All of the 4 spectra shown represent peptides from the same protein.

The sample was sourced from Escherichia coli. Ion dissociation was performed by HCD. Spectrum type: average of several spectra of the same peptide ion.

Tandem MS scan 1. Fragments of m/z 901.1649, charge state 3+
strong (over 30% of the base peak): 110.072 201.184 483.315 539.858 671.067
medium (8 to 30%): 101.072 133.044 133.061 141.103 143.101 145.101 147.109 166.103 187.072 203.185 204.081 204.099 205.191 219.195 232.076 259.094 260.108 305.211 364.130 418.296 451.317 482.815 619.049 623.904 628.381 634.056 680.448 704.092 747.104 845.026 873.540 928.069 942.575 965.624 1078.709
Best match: (itraq8)-LK(itraq8)DLPAITLDGHQVEVC(cam)AN (high)
Peak annotations:
133.061 y_1
204.099 y_2
364.130 y_3
418.296 b_1
965.624 b_3
483.315 b_3 2+
1078.709 b_4
539.858 b_4 2+
623.904 b_6 2+
680.448 b_7 2+
845.026 b_10 2+
873.540 b_11 2+
187.072 y_2-NH3
204.081 int. C(cam)A-CO
232.076 int. C(cam)A
260.108 int. VC(cam)
101.072 imm Q
110.072 imm H
133.044 imm C(cam)
305.211 cleaved tag

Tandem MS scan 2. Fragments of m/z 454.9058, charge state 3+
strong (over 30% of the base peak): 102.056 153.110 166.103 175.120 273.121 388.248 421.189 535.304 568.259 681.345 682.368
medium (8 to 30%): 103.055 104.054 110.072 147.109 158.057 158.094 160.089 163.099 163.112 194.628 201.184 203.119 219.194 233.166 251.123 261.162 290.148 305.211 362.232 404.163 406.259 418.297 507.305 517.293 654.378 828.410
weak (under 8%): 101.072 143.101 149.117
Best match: (itraq8)-TEFLFMDR (high)
Peak annotations:
175.120 y_1
290.148 y_2
421.189 y_3
568.259 y_4
681.345 y_5
828.410 y_6
406.259 b_1
535.304 b_2
682.368 b_3
158.094 y_1-NH3
273.121 y_2-NH3
404.163 y_3-NH3
517.293 b_2-H2O
507.305 a_2
654.378 a_3
233.166 int. FL-CO
261.162 int. FL
102.056 imm E
104.054 imm M
305.211 cleaved tag

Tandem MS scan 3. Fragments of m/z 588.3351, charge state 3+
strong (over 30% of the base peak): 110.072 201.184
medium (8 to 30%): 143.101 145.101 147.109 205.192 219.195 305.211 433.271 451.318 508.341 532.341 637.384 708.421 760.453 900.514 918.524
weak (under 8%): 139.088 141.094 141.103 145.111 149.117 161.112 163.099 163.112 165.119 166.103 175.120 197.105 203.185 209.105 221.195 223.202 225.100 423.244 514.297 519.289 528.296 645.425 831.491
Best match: (itraq8)-QVIDASHAEGK(itraq8) (high)
Peak annotations:
451.318 y_1
508.341 y_2
637.384 y_3
708.421 y_4
423.244 y_5 2+
433.271 b_1
532.341 b_2
645.425 b_3
760.453 b_4
831.491 b_5
918.524 b_6
528.296 b_7 2+
900.514 b_6-H2O
519.289 b_7-H2O 2+
197.105 int. SH-CO
209.105 int. HA
225.100 int. SH
110.072 imm H
305.211 cleaved tag

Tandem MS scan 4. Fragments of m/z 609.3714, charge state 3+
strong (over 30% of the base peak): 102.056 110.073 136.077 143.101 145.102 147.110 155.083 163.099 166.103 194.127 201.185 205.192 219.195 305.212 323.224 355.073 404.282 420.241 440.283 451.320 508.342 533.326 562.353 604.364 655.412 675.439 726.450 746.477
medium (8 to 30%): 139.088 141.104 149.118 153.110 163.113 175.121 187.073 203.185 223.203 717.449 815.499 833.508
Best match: (itraq8)-SGILASPGIAFGK(itraq8) (high)
Peak annotations:
451.320 y_1
508.342 y_2
655.412 y_3
726.450 y_4
562.353 b_3
675.439 b_4
746.477 b_5
833.508 b_6
815.499 b_6-H2O
305.212 cleaved tag

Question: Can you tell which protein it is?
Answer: Phosphoenolpyruvate-protein phosphotransferase (ptsI, P08839).

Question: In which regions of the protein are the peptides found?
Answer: SGILASPGIAFGK (3-15), LKDLPAITLDGHQVEVCAN (256-274), TEFLFMDR (297-304), QVIDASHAEGK (487-497).

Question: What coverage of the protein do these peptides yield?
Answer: 51 of 575 residues (9%).